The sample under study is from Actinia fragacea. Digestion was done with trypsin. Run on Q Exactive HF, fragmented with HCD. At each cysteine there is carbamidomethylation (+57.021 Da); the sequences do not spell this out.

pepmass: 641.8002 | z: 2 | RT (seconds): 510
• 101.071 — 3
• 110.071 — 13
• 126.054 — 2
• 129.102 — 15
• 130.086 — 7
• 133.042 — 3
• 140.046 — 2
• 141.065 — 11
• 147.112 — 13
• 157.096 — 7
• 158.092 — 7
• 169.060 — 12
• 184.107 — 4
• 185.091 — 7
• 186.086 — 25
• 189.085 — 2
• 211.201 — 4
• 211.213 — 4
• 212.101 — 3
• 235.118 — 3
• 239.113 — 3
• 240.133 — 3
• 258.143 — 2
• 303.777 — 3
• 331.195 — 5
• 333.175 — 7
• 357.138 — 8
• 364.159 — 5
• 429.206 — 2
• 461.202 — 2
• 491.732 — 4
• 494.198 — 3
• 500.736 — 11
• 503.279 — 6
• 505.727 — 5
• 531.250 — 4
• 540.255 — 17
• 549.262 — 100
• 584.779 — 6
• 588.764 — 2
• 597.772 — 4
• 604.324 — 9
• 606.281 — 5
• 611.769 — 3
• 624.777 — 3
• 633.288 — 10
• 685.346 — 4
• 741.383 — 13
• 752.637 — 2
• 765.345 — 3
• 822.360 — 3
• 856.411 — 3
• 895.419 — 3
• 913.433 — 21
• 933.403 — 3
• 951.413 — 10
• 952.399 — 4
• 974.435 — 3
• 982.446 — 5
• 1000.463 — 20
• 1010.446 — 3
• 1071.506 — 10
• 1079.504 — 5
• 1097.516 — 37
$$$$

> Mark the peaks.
{"imm(H)": 110.071, "y1-H2O": 129.102, "y1-NH3": 130.086, "y1": 147.112, "PS-CO internal": 157.096, "a2": 158.092, "b2-NH3": 169.060, "NP-CO internal": 184.107, "PS internal": 185.091, "b2": 186.086, "NP internal": 212.101, "HT internal": 239.113, "y2-H2O": 258.143, "y3": 333.175, "PSGD internal": 357.138, "y10-H2O^2+": 491.732, "PSGDH internal": 494.198, "y10^2+": 500.736, "y5": 503.279, "y11-H2O^2+": 540.255, "y11^2+": 549.262, "y12-NH3^2+": 597.772, "y6": 604.324, "y12^2+": 606.281, "p-NH3^2+": 633.288, "y7": 741.383, "y8": 856.411, "y9-H2O": 895.419, "y9": 913.433, "b10-NH3": 933.403, "y10-H2O": 982.446, "y10": 1000.463, "y11-H2O": 1079.504, "y11": 1097.516}

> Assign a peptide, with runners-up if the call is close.
- ANPSGDHTGLGEK | confident

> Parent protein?
Vinculin (LOC116293823, A0A6P8HPZ5, Actinia tenebrosa), residues 394 to 406.

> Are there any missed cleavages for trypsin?
Zero.

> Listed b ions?
b2.